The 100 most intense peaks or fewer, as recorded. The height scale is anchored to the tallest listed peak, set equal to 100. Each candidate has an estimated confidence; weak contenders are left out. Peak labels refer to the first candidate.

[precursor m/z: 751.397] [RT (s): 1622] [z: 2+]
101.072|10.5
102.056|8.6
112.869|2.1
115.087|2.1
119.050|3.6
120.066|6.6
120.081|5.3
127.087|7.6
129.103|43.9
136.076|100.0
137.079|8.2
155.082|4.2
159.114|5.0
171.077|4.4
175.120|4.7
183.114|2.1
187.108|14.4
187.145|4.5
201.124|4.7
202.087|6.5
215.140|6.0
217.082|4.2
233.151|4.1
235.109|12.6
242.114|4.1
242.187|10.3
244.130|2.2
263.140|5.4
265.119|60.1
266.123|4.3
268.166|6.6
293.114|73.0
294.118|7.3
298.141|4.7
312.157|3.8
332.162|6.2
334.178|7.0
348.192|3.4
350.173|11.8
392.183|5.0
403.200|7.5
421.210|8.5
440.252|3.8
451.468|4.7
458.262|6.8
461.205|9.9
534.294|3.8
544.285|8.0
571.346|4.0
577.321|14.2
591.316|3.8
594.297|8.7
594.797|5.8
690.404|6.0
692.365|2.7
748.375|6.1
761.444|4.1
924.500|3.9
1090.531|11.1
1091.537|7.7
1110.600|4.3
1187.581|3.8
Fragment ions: [(102.056, "y1-H2O"), (120.066, "y1"), (136.076, "immonium Y"), (137.079, "immonium Y+i"), (159.114, "int(VS-CO)"), (187.108, "int(VS)"), (215.140, "y2-H2O"), (217.082, "int(DT)"), (233.151, "y2"), (235.109, "int(YA)"), (242.187, "int(LK)"), (244.130, "int(KD)"), (263.140, "int(VY)"), (265.119, "a2"), (266.123, "a2+i"), (293.114, "b2"), (294.118, "b2+i"), (332.162, "int(SVY-H2O)"), (334.178, "int(VYA)"), (348.192, "int(YAL)"), (350.173, "int(SVY)"), (392.183, "b3"), (421.210, "int(SVYA)"), (458.262, "int(LKDT)"), (461.205, "b4-H2O"), (577.321, "y5"), (690.404, "y6"), (761.444, "y7"), (924.500, "y8"), (1110.600, "y10")]
Sequence: YEVSVYALKDTLT
P(correct): 0.99
Molecular formula: C69H108N14O23
Theoretical neutral mass: 1500.7712 Da
Explained intensity: 67%
Cleavages seen: 8 of 12
Protein match: Fibronectin (FN1, P02751)
Location: 1879-1891
Organism: Homo sapiens
Cleavage: one end was not made by the enzyme

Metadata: Sample: Homo sapiens. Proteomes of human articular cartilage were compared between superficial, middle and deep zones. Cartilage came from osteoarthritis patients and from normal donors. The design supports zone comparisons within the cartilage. Conditions of this sample: material: articular cartilage; extract: deep zone. enzyme=trypsin. Instrument of acquisition: Q Exactive.